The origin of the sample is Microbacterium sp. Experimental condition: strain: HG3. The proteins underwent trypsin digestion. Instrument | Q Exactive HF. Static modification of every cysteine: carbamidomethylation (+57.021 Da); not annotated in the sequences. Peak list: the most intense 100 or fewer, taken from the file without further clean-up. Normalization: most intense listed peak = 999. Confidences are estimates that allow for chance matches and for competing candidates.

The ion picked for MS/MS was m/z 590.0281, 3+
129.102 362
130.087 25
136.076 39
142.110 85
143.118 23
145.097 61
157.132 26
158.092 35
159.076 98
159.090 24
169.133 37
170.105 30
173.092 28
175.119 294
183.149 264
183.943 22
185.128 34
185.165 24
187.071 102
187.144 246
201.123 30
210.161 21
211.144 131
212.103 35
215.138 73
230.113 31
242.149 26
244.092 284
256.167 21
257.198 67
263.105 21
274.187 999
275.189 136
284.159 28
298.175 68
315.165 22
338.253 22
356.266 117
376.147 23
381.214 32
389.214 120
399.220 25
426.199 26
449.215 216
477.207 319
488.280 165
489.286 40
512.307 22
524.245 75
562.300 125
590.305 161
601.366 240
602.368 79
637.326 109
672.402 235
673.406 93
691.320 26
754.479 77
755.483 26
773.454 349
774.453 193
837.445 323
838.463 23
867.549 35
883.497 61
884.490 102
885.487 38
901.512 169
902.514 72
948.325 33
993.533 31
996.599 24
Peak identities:
129.102 b2(2+)
145.097 int(TA-28)
157.132 int(AL-28)
158.092 y1-17
173.092 int(TA)
175.119 y1
183.149 int(PL-28)
185.128 int(AL)
187.144 int(TL-28)
201.123 int(LS)
211.144 int(PL)
212.103 int(QT-18)
215.138 int(TL)
230.113 int(QT)
242.149 int(LQ)
257.198 b2
274.187 y2
275.189 y2 iso1
298.175 int(PLS)
338.253 b3-18
356.266 b3
389.214 y3
488.280 y4
489.286 y4 iso1
512.307 int(PLSTL)
601.366 y5
602.368 y5 iso1
672.402 y6
673.406 y6 iso1
754.479 b7
755.483 b7 iso1
773.454 y7
774.453 y7 iso1
883.497 y8-18
884.490 y8-17
885.487 y8-17 iso1
901.512 y8
902.514 y8 iso1
Interpretation: KKVPLSTLQTALVDVR
Match probability: 0.99
Elemental formula: C79H142N22O23; Precursor mass error: +0.4 ppm; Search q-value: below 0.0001